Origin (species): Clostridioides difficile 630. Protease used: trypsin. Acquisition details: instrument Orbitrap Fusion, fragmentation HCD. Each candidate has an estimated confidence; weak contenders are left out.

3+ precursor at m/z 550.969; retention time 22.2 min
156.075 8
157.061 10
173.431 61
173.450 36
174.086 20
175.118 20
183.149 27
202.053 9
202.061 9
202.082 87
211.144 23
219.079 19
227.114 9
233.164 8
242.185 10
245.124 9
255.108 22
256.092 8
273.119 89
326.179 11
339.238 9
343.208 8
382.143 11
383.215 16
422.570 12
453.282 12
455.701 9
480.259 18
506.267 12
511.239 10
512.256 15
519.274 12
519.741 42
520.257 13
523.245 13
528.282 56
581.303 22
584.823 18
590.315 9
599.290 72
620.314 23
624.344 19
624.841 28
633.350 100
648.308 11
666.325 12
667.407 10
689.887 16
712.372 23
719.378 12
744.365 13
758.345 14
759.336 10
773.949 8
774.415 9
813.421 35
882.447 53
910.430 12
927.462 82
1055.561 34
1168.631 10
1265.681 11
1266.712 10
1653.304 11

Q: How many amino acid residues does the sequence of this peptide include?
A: Length: 15 residues.

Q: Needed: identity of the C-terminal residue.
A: R, arginine.

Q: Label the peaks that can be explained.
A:
- y1+, 175.12
- y3+, 383.22
- y4+, 512.26
- y5+, 599.29
- y6+, 712.37
- y7+, 813.42
- y8+, 927.46
- y9+, 1055.56
- y9++, 528.28
- y10+, 1168.63
- y10++, 584.82
- y11+, 1265.68
- y11++, 633.35
- y12++, 689.89
- b2+, 202.08
- b3+, 273.12
- y8-NH3+, 910.43
- y9-H2O++, 519.27
- y11-H2O++, 624.34
- y11-NH3++, 624.84
- b3-H2O+, 255.11
- b3-NH3+, 256.09
- a2+, 174.09
- a3+, 245.12
- int. IP-CO, 183.15
- int. IP, 211.14
- int. LK, 242.19
- int. PLK, 339.24
- int. PLKN, 453.28

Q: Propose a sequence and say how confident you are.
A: NSAIPLKNTLSEHAR (prob. 99%)
Likely interfering peptide: AM[+15.9949]YVNYPAR, 2+, precursor 550.76. Ions: b2+ 219.08, y3+ 343.21, b3+ 382.14, y5+ 620.31, y6+ 719.38, y7+ 882.45